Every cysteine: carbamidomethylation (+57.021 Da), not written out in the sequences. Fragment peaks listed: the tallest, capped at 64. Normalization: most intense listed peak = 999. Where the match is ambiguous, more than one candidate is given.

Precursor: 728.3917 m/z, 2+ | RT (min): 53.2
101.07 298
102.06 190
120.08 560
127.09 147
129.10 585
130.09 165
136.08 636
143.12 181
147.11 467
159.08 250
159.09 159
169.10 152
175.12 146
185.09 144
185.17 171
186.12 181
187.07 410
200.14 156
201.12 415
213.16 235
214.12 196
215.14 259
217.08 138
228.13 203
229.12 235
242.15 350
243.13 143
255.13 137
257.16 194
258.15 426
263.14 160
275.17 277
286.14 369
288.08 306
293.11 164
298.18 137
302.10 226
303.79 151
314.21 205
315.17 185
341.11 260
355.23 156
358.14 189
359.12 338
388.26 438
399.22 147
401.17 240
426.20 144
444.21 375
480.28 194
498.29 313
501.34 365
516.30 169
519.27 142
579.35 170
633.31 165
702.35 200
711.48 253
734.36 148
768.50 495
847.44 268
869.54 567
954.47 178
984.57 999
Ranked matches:
#1 ADDGLDTGPILLQK, 0.99
Modified residues: none; Molecular formula: C63H106N16O23; Precursor error: +4.9 ppm; Intensity explained: 48%; Bonds covered: 11 of 13; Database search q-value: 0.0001; From protein: 10-formyltetrahydrofolate dehydrogenase (LOC116305890, A0A6P8IXC6); Residues: 162-175
Marked peaks: y9 984.57, y1-18 129.10, y8 869.54, y7 768.50, y1 147.11, y3 388.26, y2-17 258.15, b2 187.07, internal DGL 286.14, y4 501.34, b4 359.12, internal DDG 288.08, immonium Q 101.07, y2 275.17, b4-18 341.11, y6 711.48, a2 159.08, internal DDGL 401.17, b3 302.10, y2-18 257.16, y1-17 130.09, internal LLQ 355.23

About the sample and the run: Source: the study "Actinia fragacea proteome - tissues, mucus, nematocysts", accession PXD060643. The sample was sourced from Actinia fragacea. The sample: extract: SDT buffer protein extract, trypsin digest. The protease used was trypsin. Instrument: Q Exactive HF (fragmentation by HCD).